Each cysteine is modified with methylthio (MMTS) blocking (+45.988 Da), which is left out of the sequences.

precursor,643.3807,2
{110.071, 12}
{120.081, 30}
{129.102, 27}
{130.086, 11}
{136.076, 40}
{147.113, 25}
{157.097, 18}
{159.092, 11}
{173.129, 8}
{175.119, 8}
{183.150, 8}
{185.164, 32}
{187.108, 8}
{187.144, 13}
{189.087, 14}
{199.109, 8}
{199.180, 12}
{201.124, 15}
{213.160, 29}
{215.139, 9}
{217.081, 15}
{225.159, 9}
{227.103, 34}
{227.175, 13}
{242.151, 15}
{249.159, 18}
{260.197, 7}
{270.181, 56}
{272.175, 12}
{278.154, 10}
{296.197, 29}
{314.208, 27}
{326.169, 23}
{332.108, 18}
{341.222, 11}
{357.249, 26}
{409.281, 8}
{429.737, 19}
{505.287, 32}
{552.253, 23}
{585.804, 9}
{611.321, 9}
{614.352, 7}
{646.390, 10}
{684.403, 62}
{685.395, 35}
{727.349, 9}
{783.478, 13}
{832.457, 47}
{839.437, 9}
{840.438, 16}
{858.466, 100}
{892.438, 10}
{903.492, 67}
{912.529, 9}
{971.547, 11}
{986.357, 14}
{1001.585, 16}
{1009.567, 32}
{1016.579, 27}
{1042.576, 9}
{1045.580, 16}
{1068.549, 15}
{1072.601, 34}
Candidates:
1. GVLLAFAEQPIK, confident, 99%
Modified residues: none
Theoretical neutral mass: 1284.7442 Da
Mass error: +2.1 ppm
Explained intensity: 26%
From protein: FGGY carbohydrate kinase domain-containing protein (Fggy, F1LSP9)
Residues: 62-73
Taxon: Rattus norvegicus
Residues the ladder does not order: G1-V2, F6-A7, E8-Q9
Marked peaks: [(903.492, "y8"), (270.181, "b3"), (832.457, "y7"), (120.081, "imm F"), (129.102, "a2"), (1016.579, "y9"), (357.249, "y3"), (147.113, "y1"), (157.097, "b2"), (130.086, "y1-NH3"), (614.352, "y5"), (260.197, "y2")]

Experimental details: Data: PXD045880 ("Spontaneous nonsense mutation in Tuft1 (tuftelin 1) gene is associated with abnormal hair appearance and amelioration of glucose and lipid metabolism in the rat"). The material is from Rattus norvegicus. Experimental condition: strain: BXH6 recombinant inbred; material: liver; genotype: Tuft1 nonsense mutant. The enzyme used for digestion was trypsin. The spectra come from Orbitrap Exploris 480, and fragmentation was by HCD.